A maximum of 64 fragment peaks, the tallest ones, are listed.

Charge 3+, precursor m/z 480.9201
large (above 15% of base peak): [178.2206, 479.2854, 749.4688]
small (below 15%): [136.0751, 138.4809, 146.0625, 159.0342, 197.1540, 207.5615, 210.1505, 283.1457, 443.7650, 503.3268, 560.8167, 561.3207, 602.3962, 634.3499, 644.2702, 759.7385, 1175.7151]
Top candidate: (+42.01)-MFYAHFVLSKR
Assignment confidence: 99%
PTMs: acetylation on the N-terminus
Theoretical neutral mass: 1439.7384 Da
Share of listed intensity explained: 42%
Cleavages seen: 7 of 10
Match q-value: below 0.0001
Neutral mass: 1439.738 Da
Residues the ladder does not order: L8-R11
Peaks accounted for:
* 136.08 = imm. Y
* 146.06 = a1
* 443.77 = y7++
* 479.29 = y8++
* 503.33 = y4
* 560.82 = y9++
* 561.32 = y9++ isotope
* 602.40 = y5
* 634.35 = y10++
* 749.47 = y6

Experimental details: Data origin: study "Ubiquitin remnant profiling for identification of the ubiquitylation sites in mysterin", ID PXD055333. The material is from Homo sapiens. Sample conditions: strain: HEK293T; material: cells; genotype: mysterin RING finger and RZ finger mutant (H4014N/H4509A) overexpression; extract: K-ε-GG ubiquitin remnant peptide enrichment. Digestion was done with trypsin. Which instrument and fragmentation? Orbitrap Fusion Lumos and HCD.